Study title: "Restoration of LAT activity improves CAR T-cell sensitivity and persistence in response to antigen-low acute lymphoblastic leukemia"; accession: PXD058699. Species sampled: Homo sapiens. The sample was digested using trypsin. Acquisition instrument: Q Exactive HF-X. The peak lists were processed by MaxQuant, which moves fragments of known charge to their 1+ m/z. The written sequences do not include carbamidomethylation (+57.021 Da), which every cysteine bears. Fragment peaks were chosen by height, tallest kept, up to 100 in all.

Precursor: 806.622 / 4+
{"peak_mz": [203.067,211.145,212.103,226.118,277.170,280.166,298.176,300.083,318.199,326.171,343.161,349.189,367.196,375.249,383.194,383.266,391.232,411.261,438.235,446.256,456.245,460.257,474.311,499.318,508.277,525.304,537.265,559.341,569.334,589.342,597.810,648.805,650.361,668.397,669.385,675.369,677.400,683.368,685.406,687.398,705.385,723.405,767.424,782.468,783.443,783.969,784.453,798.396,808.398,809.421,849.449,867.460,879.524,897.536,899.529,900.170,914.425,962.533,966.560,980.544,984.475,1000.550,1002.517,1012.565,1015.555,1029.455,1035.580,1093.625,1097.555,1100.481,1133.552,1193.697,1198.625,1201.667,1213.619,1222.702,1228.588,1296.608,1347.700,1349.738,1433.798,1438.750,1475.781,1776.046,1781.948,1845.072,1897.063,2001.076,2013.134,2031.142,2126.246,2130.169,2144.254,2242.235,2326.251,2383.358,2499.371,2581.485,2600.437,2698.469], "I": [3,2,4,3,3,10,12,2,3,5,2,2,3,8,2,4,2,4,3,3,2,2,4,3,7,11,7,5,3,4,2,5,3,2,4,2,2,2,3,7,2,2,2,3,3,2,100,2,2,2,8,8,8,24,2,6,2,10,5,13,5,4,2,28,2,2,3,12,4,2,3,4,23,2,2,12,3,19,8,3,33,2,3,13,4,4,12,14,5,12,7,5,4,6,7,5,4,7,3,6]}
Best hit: DSDDGPIMWVRPGEQMIPVADMPKS[Phospho]PFK
Probability: 90%
Modified residues: phosphorylation on S25 | Molecular formula: C139H216N35O45PS3 | Explained intensity: 11% | Backbone bonds with an ion: 7 of 27 | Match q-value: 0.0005 | Precursor neutral mass: 3222.459 Da | Order not shown by the fragments: D1-S2, D3-M8, W9-I17, P18-V19, M22-S25, P26-K28
Fragment ions: [(203.067, "b2"), (300.083, "b3-H2O"), (383.194, "y6-H2O^2"), (391.232, "y3"), (460.257, "y4-H3PO4"), (648.805, "y11^2"), (685.406, "y6-H3PO4"), (798.396, "y20^3"), (914.425, "y7"), (1002.517, "y9-H3PO4"), (1029.455, "y8"), (1100.481, "y9"), (1198.625, "y11-H3PO4"), (1213.619, "y21-H3PO4^2"), (1296.608, "y11")]